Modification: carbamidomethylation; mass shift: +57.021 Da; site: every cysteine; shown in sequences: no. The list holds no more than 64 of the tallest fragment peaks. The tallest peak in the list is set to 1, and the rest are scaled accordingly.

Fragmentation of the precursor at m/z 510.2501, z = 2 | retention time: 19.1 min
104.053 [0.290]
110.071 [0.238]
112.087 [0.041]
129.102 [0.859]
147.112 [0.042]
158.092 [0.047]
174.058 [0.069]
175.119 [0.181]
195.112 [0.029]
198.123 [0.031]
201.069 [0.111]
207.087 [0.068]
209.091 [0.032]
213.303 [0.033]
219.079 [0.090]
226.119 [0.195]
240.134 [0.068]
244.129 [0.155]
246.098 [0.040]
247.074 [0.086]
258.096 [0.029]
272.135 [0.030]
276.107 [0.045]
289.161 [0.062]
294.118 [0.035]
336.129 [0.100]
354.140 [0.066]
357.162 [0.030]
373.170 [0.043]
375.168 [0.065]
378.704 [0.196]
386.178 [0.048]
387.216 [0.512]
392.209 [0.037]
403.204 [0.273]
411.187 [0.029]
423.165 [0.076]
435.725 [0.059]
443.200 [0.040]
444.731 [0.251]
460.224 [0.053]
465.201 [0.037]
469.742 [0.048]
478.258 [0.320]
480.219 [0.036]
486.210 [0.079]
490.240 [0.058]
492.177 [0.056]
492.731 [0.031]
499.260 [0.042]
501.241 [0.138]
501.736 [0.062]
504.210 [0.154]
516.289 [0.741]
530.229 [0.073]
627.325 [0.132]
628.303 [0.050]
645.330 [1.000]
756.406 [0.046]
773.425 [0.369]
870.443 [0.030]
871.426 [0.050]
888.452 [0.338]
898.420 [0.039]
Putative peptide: MDKEINNR (0.99)
Modified residues: none
Elemental formula: C40H70N14O15S
Calculated mass: 1018.4866 Da
Explained intensity: 64%
Cleavages seen: 7 of 7
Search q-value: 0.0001
Fragment assignments:
* 104.053 = immonium M
* 112.087 = immonium R-NH3
* 158.092 = y1-NH3
* 175.119 = y1
* 219.079 = a2
* 244.129 = internal-DK
* 247.074 = b2
* 272.135 = y2-NH3
* 289.161 = y2
* 357.162 = b3-H2O
* 373.170 = internal-DKE
* 375.168 = b3
* 378.704 = y6-NH3 2+
* 386.178 = y3-NH3
* 387.216 = y6 2+
* 403.204 = y3
* 435.725 = y7-H2O 2+
* 444.731 = y7 2+
* 499.260 = y4-NH3
* 501.241 = precursor-H2O 2+
* 501.736 = precursor-NH3 2+
* 504.210 = b4
* 516.289 = y4
* 627.325 = y5-H2O
* 628.303 = y5-NH3
* 645.330 = y5
* 756.406 = y6-NH3
* 773.425 = y6
* 870.443 = y7-H2O
* 871.426 = y7-NH3
* 888.452 = y7

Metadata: The sample was sourced from Mus musculus. Experimental condition: genotype: wild type; material: intestine; extract: integral membrane fraction (carbonate-extracted); time: adult. Digestion protease: trypsin.